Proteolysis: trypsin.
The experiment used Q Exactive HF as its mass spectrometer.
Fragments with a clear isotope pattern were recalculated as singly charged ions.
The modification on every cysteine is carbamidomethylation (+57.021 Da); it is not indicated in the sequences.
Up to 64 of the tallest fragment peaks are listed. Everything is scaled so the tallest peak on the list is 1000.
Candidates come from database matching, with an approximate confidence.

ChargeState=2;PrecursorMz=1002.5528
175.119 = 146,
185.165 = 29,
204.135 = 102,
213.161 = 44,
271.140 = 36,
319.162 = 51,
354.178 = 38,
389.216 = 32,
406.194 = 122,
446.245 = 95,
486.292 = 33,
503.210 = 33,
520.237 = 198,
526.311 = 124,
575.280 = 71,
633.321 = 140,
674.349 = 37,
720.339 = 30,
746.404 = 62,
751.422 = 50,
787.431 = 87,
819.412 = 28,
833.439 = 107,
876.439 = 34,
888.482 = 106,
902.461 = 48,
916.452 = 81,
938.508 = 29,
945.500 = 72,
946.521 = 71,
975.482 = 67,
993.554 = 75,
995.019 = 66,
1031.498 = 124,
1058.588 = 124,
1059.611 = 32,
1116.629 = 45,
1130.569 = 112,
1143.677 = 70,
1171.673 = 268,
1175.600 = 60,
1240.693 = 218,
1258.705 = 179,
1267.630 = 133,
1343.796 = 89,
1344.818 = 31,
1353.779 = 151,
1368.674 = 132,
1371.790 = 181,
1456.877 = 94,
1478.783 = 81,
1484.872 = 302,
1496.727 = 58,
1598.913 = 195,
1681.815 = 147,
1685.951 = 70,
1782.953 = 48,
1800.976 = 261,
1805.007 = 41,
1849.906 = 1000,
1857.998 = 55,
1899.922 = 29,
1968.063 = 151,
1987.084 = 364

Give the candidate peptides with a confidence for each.
AQAVRPQHGLLSLLNSDGK
Match confidence: confident

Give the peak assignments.
y2 204.135, b3 271.140, y3 319.162, y4 406.194, y5-NH3 503.210, y5 520.237, b5 526.311, y6 633.321, y7 746.404, b7 751.422, y8 833.439, b8 888.482, b9 945.500, y9 946.521, prec-H2O++ 993.554, b10 1058.588, y10 1059.611, y11 1116.629, a11 1143.677, b11 1171.673, b12-H2O 1240.693, b12 1258.705, a13 1343.796, b13-H2O 1353.779, b13 1371.790, a14 1456.877, b14 1484.872, b15 1598.913, b16 1685.951, b17-H2O 1782.953, b17 1800.976, y17 1805.007, b18 1857.998

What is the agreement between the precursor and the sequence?
The mass error is -0.1 ppm, as the calculated m/z is 1002.5529.